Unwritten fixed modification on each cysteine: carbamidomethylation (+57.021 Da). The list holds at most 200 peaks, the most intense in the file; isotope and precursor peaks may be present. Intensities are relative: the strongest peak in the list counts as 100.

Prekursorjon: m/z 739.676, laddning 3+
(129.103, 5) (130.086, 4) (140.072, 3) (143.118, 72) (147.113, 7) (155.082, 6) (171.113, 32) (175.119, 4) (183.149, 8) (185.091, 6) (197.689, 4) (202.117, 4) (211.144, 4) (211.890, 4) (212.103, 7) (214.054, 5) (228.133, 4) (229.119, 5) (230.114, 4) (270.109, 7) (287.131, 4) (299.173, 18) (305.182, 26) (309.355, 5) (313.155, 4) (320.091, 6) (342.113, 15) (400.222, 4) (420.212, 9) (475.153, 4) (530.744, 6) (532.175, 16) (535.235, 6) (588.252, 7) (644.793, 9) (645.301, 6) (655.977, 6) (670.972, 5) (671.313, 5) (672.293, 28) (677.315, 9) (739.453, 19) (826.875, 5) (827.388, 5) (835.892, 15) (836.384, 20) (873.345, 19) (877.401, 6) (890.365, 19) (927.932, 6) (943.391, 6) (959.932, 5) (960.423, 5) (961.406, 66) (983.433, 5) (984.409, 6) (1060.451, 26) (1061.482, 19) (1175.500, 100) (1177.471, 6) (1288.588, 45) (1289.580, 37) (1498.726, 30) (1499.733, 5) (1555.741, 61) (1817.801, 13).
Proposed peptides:
1. AVQTM(ox)DGPILDVAW(diox)HDDGTK 0.90
Mods: oxidation on M5 and dioxidation on W14 | Calculated monoisotopic mass: 2216.0056 Da | Protein match: mRNA export factor (LOC113494401, A0A7E5VJP8) | Protein positions: 65-84 | Taxon: Trichoplusia ni | Residues whose order the peaks leave open: A1-V2, P8-I9, G18-T19
Ion assignments:
129.103 y1-H2O
130.086 y1-NH3
143.118 a2
147.113 y1
155.082 int GP
171.113 b2
183.149 int PI-CO
202.117 int QT-CO
211.144 int PI
212.103 int QT-H2O
228.133 int VQ
229.119 int LD
230.114 int QT
270.109 int DGP
299.173 b3
305.182 y3
320.091 int M(ox)DG
400.222 b4
420.212 y4
530.744 y9^2
535.235 y5
588.252 y10^2
644.793 y11^2
672.293 y6
826.875 y15-H2O^2
827.388 y15-NH3^2
835.892 y15^2
873.345 y7-NH3
890.365 y7
927.932 y17-CH4SO^2
943.391 y8-H2O
959.932 y17^2
961.406 y8
1175.500 y10
1288.588 y11
1289.580 y11+i
1498.726 y13
1499.733 y13+i
1555.741 y14
1817.801 y16

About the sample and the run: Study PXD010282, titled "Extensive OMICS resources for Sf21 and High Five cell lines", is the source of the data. The study's record names Spodoptera frugiperda and Trichoplusia ni. Recorded for this sample: strain: High Five; material: cells; extract: tryptic peptides, high pH reversed-phase prefractionated; method: MaxQuant Andromeda peak list, HCD FTMS. Enzyme: trypsin. Fragment peaks have been charge-reduced to 1+ wherever their charge could be determined.